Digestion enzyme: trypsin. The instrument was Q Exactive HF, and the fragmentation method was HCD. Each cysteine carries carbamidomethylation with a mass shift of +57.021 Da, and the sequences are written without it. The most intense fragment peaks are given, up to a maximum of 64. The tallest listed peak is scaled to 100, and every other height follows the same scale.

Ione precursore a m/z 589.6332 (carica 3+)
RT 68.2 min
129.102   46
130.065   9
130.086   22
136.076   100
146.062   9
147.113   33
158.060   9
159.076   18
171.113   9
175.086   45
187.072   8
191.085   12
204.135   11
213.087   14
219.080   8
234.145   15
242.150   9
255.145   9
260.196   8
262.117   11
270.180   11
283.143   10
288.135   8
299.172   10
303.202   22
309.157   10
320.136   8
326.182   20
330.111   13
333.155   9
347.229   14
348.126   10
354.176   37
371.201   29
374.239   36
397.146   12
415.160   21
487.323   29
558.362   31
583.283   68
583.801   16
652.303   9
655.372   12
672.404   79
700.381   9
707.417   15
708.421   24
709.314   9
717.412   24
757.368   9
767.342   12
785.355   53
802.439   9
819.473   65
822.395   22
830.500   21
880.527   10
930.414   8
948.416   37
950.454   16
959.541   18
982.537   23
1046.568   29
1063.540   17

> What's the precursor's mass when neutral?
With 1.00728 as the proton mass, (m/z − 1.00728) × 3 = 1765.878 Da.

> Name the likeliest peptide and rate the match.
KAGNPDW(ox)YFNALAGVK (90%)

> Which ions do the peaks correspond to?
147.113 -> y(1) +K; 303.202 -> y(3) +GV; 374.239 -> y(4) +A; 487.323 -> y(5) +L; 558.362 -> y(6) +A; 672.404 -> y(7) +N; 819.473 -> y(8) +F; 982.537 -> y(9) +Y; 371.201 -> b(4); 583.283 -> b(6) +PD; 785.355 -> b(7) +W(ox); 948.416 -> b(8) +Y; 129.102 -> y(1)-H2O; 130.086 -> y(1)-NH3; 655.372 -> y(7)-NH3; 802.439 -> y(8)-NH3; 354.176 -> b(4)-NH3; 283.143 -> b(6)-H2O^2; 767.342 -> b(7)-H2O; 930.414 -> b(8)-H2O; 213.087 -> int(PD); 242.150 -> int(LAG); 262.117 -> int(FN); 299.172 -> int(NAL); 333.155 -> int(FNA); 415.160 -> int(PDW(ox)); 136.076 -> Imm-Y

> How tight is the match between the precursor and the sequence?
The calculated m/z comes out at 589.6335, for an error of -0.6 ppm.

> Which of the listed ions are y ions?
y1, y3, y4, y5, y6, y7, y8 and y9.

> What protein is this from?
Major outer membrane protein OmpA (PBR_1963, D8DWD3), residues 211 to 226.

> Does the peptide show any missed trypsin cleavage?
No cut occurred after K1, so the count is 1.